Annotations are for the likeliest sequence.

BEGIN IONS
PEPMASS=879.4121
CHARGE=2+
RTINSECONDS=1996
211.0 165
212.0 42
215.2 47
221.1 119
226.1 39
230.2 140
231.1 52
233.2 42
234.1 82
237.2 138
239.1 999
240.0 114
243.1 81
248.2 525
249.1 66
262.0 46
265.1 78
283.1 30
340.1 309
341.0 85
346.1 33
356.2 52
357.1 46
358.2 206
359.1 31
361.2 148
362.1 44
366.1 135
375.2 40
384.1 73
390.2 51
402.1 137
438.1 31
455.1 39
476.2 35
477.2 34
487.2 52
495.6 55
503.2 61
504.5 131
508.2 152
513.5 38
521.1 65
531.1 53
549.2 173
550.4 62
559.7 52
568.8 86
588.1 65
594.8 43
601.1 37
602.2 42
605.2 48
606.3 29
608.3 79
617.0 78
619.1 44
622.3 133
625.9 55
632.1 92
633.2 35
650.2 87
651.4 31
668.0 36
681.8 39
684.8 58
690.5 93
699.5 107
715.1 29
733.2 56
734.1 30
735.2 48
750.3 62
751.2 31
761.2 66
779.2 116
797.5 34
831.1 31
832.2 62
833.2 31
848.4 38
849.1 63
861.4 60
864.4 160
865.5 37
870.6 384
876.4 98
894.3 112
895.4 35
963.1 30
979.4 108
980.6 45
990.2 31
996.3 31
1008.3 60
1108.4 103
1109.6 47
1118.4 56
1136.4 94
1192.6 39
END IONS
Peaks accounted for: 248.2 -> y2+ +TK, 361.2 -> y3+ +I, 508.2 -> y4+ +F, 622.3 -> y5+ +N, 750.3 -> y6+ +Q, 864.4 -> y7+ +N, 979.4 -> y8+ +D, 1108.4 -> y9+ +E, 239.1 -> b2+ +HT, 402.1 -> b3+ +Y, 549.2 -> b4+ +F, 650.2 -> b5+ +T, 779.2 -> b6+ +E, 894.3 -> b7+ +D, 1008.3 -> b8+ +N, 1136.4 -> b9+ +Q, 568.8 -> b9++, 230.2 -> y2-H2O+, 221.1 -> b2-H2O+, 384.1 -> b3-H2O+, 531.1 -> b4-H2O+, 632.1 -> b5-H2O+, 990.2 -> b8-H2O+, 1118.4 -> b9-H2O+, 211.0 -> a2+, 521.1 -> a4+, 870.6 -> p-H2O++, 362.1 -> y3+ M+1, 550.4 -> b4+ M+1, 651.4 -> b5+ M+1, 865.5 -> y7+ M+1, 895.4 -> b7+ M+1, 980.6 -> y8+ M+1, 1109.6 -> y9+ M+1
Proposed sequence: HTYFTEDNQNFITK
Confidence in the match: 99%
Modifications: none | Mass error: +2.3 ppm | Protein: Regulatory protein RapK (rapK, O34930) | Observed mass: 1756.810 Da | Order not shown by the fragments: H1-T2, T13-K14

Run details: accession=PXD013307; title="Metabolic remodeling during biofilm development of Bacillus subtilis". Organism(s): Bacillus subtilis subsp. subtilis NCIB 3610 = ATCC 6051 = DSM 10. Recorded for this sample: strain: NCIB 3610; material: pellicle biofilm cells; time: 32 h. Peptides were produced with trypsin as the protease. These are HCD spectra. Fragment m/z values are accurate only to about 0.5.